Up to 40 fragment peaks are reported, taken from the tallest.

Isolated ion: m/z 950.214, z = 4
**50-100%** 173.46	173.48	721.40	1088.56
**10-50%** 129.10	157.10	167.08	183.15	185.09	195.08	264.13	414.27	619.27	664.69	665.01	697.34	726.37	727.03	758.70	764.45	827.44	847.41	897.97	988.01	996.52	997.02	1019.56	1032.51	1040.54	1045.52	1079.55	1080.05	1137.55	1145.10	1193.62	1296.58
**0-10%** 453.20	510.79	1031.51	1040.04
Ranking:
- IAKTPS(+79.97)PPEEPSPLPS(+79.97)PTASPN(+0.98)HTLAPASPAPARPR, probability 35%
Measured neutral mass: 3796.827 Da
Fragment matches: 414.27 is b4, 453.20 is internal PPEE, 721.40 is y14^2, 758.70 is y22^3, 764.45 is y7, 827.44 is y16^2, 897.97 is y18-NH3^2, 996.52 is y20-H2O^2, 997.02 is y20-NH3^2, 1019.56 is y10, 1032.51 is b10-H3PO4, 1040.04 is y21-H3PO4^2, 1040.54 is y21-H3PO4^2 isotope, 1088.56 is y22-H3PO4^2, 1137.55 is y22^2, 1145.10 is y23-H3PO4^2, 1193.62 is y24-H3PO4^2, 1296.58 is b12-H2O

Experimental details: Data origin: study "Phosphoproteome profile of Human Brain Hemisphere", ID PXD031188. The sample analysed here came from Homo sapiens. Phosphoproteome map of neuroanatomical regions of the human brain, comparing left and right hemispheres and regions. Tissue from each region and hemisphere was phospho-enriched and analysed by label-free LC-MS/MS. Sample details: material: brain, frontal cortex; hemisphere: left; extract: TiO2 phosphopeptide enrichment. Proteins were proteolysed with trypsin. Instrument: Orbitrap Fusion; fragmentation: HCD.